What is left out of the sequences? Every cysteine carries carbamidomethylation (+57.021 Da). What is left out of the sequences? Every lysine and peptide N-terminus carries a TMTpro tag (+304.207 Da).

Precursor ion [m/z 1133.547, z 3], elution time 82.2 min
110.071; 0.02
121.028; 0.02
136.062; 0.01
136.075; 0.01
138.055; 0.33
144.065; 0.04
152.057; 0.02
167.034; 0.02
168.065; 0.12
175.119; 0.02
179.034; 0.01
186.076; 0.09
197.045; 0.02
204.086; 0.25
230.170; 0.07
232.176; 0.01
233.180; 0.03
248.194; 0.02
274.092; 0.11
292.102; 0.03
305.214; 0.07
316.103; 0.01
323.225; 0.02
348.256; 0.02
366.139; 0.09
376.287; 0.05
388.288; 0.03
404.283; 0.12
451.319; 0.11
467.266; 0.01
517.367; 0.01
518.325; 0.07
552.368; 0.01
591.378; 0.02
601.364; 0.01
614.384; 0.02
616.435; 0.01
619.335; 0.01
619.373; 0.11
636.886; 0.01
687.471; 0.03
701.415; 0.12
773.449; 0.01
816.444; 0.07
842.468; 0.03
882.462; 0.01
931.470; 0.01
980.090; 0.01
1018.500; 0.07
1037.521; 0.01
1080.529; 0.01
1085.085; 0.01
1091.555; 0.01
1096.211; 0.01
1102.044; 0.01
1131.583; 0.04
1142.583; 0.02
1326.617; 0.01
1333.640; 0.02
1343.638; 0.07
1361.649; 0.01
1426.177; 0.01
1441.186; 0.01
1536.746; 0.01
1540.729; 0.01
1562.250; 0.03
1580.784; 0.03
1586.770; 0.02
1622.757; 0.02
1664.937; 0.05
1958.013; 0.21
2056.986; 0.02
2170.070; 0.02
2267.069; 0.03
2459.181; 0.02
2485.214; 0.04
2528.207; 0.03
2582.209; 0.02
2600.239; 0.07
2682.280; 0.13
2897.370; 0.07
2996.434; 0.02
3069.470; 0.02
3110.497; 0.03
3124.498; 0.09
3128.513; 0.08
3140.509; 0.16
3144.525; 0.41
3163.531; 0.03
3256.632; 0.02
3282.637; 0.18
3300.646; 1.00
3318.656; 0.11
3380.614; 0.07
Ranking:
1. VNTPGS(+79.97)QEEDSRPSSAQLLSDDSYK, 75%
2. VNTPGSQEEDSRPSS(+79.97)AQLLSDDSYK, 10%
3. VNTPGSQEEDS(+79.97)RPSSAQLLSDDSYK, 10%
4. VNTPGSQEEDSRPS(+79.97)SAQLLSDDSYK, 5%
The site of the modification is ambiguous.
Protein: Ankyrin 3 (Ank3, A0ABK0M8U1) | Residues: 2366-2390 | Organism: Rattus norvegicus
Labelled peaks (first sequence): 1958.013 -> y15; 2682.280 -> y22-H3PO4; 701.415 -> y3; 404.283 -> b1; 619.373 -> b3; 451.319 -> y1; 2600.239 -> b22-H3PO4; 2897.370 -> y24-H3PO4; 518.325 -> b2; 816.444 -> y4; 1018.500 -> y6; 305.214 -> tag ion; 1343.638 -> b10-H3PO4; 376.287 -> a1; 2485.214 -> b21-H3PO4; 1131.583 -> y7; 842.468 -> b6-H3PO4; 2528.207 -> y20-H3PO4; 591.378 -> a3; 2056.986 -> b17-H3PO4; 2459.181 -> y19; 2170.070 -> b18-H3PO4; 1586.770 -> b12-H3PO4; 614.384 -> y2; 773.449 -> b5; 931.470 -> y5; 601.364 -> b3-H2O; 136.075 -> imm. Y

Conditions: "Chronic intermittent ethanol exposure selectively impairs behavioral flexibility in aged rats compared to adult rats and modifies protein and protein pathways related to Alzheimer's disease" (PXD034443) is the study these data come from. Species of origin: Rattus norvegicus. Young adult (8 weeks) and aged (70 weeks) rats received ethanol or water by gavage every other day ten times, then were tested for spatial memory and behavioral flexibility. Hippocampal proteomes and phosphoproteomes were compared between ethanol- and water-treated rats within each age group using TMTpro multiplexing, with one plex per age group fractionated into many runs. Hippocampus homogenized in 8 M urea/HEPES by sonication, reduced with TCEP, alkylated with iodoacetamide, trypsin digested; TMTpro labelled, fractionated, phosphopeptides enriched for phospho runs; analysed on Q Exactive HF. Recorded for this sample: material: hippocampus; time: aged (70 weeks old at start); extract: phosphopeptide enrichment; tmt mix: ethanol gavage and water gavage rats; fraction: 5. enzyme=trypsin. MS used: Q Exactive HF.